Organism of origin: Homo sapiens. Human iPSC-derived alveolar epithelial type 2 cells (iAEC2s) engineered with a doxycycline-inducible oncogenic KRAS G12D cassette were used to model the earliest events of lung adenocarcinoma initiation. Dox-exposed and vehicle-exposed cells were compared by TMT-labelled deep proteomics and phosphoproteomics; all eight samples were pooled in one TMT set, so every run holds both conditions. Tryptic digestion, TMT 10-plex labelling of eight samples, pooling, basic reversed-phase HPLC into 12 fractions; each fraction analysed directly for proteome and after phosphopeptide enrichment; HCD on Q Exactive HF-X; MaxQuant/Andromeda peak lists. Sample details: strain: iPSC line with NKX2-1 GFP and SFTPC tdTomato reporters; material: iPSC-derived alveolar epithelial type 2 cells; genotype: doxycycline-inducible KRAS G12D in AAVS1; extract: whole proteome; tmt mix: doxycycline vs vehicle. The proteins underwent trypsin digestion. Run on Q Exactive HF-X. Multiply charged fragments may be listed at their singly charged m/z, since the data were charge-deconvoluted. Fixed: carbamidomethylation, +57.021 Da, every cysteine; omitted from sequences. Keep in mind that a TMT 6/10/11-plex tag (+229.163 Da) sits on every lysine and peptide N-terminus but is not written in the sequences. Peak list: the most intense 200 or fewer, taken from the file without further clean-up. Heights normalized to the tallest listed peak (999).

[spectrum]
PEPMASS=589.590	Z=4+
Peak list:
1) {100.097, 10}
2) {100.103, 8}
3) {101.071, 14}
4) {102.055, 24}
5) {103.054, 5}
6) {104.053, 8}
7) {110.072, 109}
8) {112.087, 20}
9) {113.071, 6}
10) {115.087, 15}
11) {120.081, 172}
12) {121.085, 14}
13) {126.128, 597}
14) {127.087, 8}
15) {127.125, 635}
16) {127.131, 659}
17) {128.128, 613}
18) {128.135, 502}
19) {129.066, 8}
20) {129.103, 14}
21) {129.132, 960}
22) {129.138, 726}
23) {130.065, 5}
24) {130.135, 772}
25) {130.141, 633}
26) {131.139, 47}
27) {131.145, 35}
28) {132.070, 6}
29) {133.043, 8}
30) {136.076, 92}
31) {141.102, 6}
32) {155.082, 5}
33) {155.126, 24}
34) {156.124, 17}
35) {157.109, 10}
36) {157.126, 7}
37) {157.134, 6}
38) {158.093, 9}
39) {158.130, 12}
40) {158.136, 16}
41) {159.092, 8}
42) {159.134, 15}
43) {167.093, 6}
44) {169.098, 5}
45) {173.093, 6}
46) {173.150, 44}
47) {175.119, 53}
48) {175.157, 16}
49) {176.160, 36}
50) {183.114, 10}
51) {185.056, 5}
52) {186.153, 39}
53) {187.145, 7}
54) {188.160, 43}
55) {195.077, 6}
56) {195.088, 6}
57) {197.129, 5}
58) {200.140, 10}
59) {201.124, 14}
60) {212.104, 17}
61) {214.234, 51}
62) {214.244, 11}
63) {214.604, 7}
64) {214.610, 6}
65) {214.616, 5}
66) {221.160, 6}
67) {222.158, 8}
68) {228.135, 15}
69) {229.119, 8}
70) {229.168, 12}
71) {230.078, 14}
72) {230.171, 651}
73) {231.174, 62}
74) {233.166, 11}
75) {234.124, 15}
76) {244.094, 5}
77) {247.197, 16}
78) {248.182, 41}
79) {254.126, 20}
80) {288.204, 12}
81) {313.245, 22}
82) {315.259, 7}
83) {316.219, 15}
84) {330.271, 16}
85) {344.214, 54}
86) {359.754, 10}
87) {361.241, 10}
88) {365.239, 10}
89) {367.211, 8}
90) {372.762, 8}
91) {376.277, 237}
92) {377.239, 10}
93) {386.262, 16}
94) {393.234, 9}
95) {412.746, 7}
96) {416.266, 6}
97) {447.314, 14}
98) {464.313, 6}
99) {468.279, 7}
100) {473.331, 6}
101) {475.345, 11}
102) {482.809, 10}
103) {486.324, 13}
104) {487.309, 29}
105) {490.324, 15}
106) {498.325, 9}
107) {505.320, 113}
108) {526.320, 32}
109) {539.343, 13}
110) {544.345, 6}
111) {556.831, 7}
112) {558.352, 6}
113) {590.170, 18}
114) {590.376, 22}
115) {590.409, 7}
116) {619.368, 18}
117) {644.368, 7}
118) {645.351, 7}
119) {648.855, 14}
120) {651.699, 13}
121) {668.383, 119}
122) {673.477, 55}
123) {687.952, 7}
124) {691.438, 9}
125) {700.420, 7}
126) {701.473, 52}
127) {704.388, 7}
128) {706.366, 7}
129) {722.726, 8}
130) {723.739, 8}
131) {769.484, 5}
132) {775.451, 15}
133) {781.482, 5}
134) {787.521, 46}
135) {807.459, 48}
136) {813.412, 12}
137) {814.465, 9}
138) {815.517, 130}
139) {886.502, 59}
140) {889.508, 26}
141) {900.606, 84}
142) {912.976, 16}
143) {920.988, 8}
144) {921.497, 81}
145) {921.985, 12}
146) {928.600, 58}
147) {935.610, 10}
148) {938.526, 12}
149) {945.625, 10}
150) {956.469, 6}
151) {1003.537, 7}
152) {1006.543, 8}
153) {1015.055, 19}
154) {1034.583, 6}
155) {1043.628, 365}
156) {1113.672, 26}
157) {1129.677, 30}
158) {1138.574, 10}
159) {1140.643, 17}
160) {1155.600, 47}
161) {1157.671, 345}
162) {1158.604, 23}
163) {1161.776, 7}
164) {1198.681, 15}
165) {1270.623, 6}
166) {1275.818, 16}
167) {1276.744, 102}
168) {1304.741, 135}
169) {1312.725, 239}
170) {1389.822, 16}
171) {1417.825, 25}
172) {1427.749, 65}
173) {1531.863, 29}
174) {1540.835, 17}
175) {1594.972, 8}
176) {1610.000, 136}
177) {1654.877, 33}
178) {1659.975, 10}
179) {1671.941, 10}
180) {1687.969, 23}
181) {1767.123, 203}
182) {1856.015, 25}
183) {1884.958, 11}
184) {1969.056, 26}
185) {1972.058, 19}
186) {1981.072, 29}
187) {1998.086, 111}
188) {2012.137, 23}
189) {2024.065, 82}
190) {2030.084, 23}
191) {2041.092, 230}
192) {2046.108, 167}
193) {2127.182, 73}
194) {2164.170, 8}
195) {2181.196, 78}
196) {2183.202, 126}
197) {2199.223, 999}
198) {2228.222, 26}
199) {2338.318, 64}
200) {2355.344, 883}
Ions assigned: 102.055 is E immonium, 112.087 is R-NH3 immonium, 120.081 is F immonium, 121.085 is F immonium M+1, 126.128 is tag reporter, 127.125 is tag reporter, 127.131 is tag reporter, 128.128 is tag reporter, 128.135 is tag reporter, 129.132 is tag reporter, 129.138 is tag reporter, 130.135 is tag reporter, 130.141 is tag reporter, 131.139 is tag reporter, 131.145 is tag reporter, 136.076 is Y immonium, 230.171 is whole tag, 231.174 is whole tag M+1, 316.219 is a1, 344.214 is b1, 376.277 is y1, 412.746 is y4^2+, 487.309 is y2-H2O, 505.320 is y2, 668.383 is y3, 673.477 is a2, 700.420 is internal KNID, 701.473 is b2, 787.521 is a3, 807.459 is y4-NH3, 815.517 is b3, 900.606 is a4, 921.497 is y5-NH3, 928.600 is b4, 938.526 is y5, 1034.583 is y6-NH3, 1043.628 is b5, 1129.677 is a6, 1140.643 is b6-NH3, 1157.671 is b6, 1198.681 is y7, 1276.744 is a7, 1304.741 is b7, 1312.725 is y8, 1389.822 is a8, 1417.825 is b8, 1427.749 is y9, 1531.863 is b9, 1540.835 is y10, 1654.877 is y11, 1659.975 is a10, 1687.969 is b10, 2012.137 is y12, 2355.344 is parent
First choice: NKNIDNFLNRYEK (99%)
Modified residues: only the fixed ones | Chemical formula: C97[13C]12H174N25[15N]3O29 | Calculated monoisotopic mass: 2354.3315 Da | Intensity explained: 72% | Cleavages seen: 12 of 12 | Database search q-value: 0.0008 | Source protein: Rho-associated protein kinase 2 (ROCK2, O75116) | Residues: 65-77 | Taxon: Homo sapiens | Neutral mass: 2354.331 Da | Order not shown by the fragments: none